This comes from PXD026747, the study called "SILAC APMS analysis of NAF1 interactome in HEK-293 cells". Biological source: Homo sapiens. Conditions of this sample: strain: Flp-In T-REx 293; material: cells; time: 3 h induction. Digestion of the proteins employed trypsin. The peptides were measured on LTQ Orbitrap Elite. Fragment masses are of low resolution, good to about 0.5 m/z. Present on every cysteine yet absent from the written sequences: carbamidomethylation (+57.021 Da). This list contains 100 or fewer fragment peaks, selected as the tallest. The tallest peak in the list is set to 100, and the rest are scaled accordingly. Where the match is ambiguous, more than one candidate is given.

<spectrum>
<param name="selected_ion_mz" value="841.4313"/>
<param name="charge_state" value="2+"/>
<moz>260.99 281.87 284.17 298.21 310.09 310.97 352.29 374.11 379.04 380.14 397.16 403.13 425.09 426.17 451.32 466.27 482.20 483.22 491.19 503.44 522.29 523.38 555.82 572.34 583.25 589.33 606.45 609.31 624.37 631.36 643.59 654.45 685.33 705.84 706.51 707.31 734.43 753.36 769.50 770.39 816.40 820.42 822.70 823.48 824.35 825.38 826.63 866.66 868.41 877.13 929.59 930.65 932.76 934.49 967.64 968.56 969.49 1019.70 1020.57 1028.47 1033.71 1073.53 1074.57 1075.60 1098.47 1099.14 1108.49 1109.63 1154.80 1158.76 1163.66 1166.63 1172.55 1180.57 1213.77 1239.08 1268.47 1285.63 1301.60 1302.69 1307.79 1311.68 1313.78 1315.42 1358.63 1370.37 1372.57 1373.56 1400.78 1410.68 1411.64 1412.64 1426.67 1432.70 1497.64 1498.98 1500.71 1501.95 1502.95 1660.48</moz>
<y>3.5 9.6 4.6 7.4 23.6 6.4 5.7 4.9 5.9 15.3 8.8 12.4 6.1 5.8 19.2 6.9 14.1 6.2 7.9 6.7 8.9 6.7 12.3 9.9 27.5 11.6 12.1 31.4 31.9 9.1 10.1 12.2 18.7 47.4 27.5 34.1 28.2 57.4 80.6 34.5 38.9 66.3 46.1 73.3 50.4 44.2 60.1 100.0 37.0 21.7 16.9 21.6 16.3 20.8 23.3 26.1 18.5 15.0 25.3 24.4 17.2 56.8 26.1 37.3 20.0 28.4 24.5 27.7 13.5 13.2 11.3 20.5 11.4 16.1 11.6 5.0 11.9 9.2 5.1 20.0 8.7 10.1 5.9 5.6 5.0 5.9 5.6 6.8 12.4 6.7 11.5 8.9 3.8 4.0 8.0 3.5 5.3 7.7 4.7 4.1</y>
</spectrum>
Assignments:
ion	m/z
y3	397.16
y5	624.37
y6	753.36
y7	866.66
y10	1180.57
y11	1311.68
y12	1426.67
y13	1497.64
b6	589.33
b8	816.40
b9	929.59
b11	1172.55
b12	1285.63
b13	1400.78
b14	1501.95
y3-17	380.14
y10-17	1163.66
b7-18	685.33
b14 M+1	1502.95
Likeliest peptide: IAADMSNIIENLDTR(+6), 0.99
Formula: C63[13C]6H118N20O26S; Calculated mass: 1680.8448 Da; Intensity explained: 20%; Species: Homo sapiens; Measured neutral mass: 1680.848 Da